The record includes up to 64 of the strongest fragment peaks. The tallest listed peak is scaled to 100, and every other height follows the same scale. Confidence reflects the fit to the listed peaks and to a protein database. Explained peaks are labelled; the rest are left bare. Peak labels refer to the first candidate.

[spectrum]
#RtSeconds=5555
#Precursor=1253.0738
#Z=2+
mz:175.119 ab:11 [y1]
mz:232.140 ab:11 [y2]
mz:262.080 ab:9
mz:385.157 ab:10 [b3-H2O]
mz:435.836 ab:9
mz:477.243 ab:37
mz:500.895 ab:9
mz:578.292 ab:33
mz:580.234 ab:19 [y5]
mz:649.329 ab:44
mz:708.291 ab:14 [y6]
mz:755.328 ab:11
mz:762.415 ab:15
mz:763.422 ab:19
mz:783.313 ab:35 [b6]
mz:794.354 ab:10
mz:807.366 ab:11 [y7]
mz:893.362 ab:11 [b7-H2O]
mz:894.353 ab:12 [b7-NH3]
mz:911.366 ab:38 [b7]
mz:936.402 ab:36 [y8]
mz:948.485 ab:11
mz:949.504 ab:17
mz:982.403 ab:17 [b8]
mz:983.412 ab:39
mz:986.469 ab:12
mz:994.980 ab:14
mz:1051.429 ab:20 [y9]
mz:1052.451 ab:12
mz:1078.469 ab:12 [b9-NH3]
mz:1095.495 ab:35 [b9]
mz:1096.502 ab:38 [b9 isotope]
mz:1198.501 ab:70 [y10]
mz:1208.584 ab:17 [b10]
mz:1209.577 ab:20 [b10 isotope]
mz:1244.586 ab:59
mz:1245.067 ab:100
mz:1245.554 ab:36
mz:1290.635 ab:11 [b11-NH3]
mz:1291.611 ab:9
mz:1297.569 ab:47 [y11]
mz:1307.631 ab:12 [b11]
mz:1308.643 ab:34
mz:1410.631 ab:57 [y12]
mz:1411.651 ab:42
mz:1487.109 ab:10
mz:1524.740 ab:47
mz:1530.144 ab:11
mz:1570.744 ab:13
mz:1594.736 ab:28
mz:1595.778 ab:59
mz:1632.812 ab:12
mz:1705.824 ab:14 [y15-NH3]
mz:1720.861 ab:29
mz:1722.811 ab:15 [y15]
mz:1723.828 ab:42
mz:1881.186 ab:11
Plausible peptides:
  ELC[Carbamidomethyl]DQHQALLVFDEVQC[Carbamidomethyl]GMGR | confident, 99%
Modified residues: carbamidomethylation on C3 and carbamidomethylation on C17 | Mass error: +3.4 ppm | Backbone bonds with an ion: 13 of 20 | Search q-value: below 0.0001
Probably mixed in: GAYEMAYSQQENALWLATSQSR/2 at m/z 1252.58, with y4 477.24, y5 578.29, y6 649.33, y7 762.42, y8 948.49

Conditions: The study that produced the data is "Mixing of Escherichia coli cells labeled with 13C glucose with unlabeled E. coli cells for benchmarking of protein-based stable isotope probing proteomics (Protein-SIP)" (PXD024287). Sample from Escherichia coli. Sample conditions: strain: K-12; material: cell pellet; medium: M9 minimal medium with glucose. The enzyme used for digestion was trypsin. The peptide ions were fragmented by HCD; the mass spectrometer was Q Exactive Plus.